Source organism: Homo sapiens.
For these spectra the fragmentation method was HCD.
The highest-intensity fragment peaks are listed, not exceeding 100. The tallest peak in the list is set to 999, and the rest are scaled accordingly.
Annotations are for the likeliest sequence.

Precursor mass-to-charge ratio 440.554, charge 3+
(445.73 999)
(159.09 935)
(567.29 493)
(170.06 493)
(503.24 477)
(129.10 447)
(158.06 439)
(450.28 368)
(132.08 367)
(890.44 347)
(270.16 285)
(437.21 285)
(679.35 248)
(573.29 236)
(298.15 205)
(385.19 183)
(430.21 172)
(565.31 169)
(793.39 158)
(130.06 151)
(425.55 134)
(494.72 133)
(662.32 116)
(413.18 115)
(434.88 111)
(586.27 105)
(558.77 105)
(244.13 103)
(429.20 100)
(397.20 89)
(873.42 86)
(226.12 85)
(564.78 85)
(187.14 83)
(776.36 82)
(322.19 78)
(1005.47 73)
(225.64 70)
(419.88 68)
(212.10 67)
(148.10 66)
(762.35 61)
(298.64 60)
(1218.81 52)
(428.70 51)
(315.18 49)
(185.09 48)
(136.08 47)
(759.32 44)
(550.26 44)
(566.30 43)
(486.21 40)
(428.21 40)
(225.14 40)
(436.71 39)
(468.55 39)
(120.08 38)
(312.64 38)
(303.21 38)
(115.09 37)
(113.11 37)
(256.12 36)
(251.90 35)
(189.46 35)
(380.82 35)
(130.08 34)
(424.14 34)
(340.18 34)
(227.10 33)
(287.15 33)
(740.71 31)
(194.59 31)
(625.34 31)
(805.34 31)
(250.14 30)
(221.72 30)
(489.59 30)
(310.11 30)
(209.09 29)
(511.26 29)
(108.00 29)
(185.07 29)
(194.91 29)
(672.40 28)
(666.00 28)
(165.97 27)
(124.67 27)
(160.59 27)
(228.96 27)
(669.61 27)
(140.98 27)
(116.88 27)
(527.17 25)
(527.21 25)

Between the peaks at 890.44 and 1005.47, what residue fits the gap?
Gap 115.03: aspartate (D), residue mass 115.03.

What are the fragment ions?
303.21 = y2+ +RK | 450.28 = y3+ +F | 225.64 = y3++ | 565.31 = y4+ +D | 679.35 = y5+ +N | 340.18 = y5++ | 793.39 = y6+ +N | 397.20 = y6++ | 890.44 = y7+ +P | 445.73 = y7++ | 1005.47 = y8+ +D | 503.24 = y8++ | 567.29 = y9++ +K | 315.18 = b2+ +WK | 430.21 = b3+ +D | 129.10 = y1-H2O+ | 130.08 = y1-NH3+ | 662.32 = y5-NH3+ | 776.36 = y6-NH3+ | 873.42 = y7-NH3+ | 437.21 = y7-NH3++ | 494.72 = y8-NH3++ | 558.77 = y9-NH3++ | 298.15 = b2-NH3+ | 413.18 = b3-NH3+ | 312.64 = b5-NH3++ | 434.88 = precursor-NH3+++ | 212.10 = int PN | 244.13 = int KD | 120.08 = imm(F) | 159.09 = imm(W)

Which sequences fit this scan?
WKDPNNDFRK
Posterior probability: 99%

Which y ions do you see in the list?
y2, y3, y4, y5, y6, y7, y8 and y9.

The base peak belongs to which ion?
That peak, m/z 445.73, is y7++: the last 7 residues (PNNDFRK), charge 2+.

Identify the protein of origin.
Thioredoxin domain-containing protein 17 (TXNDC17, Q9BRA2), residues 77 to 86.

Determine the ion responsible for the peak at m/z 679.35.
Ion y5+ is the peak at m/z 679.35: the last 5 residues (NDFRK), charge 1+.